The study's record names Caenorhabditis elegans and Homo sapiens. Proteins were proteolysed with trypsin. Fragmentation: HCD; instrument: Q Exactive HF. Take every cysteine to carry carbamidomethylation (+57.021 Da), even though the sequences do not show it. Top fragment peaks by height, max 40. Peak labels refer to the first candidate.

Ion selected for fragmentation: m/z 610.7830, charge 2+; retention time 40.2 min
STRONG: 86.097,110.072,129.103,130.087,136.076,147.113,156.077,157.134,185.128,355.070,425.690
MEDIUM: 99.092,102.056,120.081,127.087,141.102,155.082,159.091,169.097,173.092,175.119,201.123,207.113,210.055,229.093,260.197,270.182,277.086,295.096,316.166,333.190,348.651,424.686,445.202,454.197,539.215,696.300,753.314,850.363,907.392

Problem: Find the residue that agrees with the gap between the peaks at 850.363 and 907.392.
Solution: Taking the difference yields 57.029, in agreement with glycine (G), residue mass 57.021.

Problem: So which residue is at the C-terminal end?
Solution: Histidine (H).

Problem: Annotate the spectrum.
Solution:
  156.077 y1
  696.300 y7
  348.651 y7(2+)
  753.314 y8
  850.363 y9
  425.690 y9(2+)
  907.392 y10
  454.197 y10(2+)
  185.128 b2
  445.202 y10-H2O(2+)
  157.134 a2
  127.087 internal GP-CO
  155.082 internal GP
  86.097 Imm-L/I
  102.056 Imm-E
  110.072 Imm-H

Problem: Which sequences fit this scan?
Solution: ALEGPGPGEDAAH
Estimated probability: 0.99